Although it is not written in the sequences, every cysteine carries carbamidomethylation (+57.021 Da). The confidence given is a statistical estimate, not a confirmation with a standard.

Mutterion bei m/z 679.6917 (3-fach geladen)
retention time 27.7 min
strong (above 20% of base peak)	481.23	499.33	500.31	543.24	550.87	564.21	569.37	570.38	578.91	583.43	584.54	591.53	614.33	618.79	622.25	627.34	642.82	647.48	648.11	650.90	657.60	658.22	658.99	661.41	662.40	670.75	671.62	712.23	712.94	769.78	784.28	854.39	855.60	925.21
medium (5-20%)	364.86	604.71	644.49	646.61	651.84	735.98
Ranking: {"VSPSTAAPAVTEAAVDAPTGPK": 0.90}
Formula: C88H145N23O32
Calculated mass: 2036.0426 Da
Intensity explained: 30%
Bonds covered: 6 of 21
Neutral mass: 2036.053 Da
Ions assigned: 499.33 (y5), 543.24 (b6), 570.38 (y6), 578.91 (y12²⁺), 614.33 (b7), 627.34 (b14²⁺), 712.23 (y15²⁺), 769.78 (b17²⁺)

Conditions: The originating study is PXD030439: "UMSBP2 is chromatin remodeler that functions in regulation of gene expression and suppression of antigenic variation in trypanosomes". The analysed material came from Trypanosoma brucei. Proteolytic enzyme: trypsin. Mass spectrometer LTQ Orbitrap, fragmentation CID. Expect fragment mass errors of up to 0.5 m/z.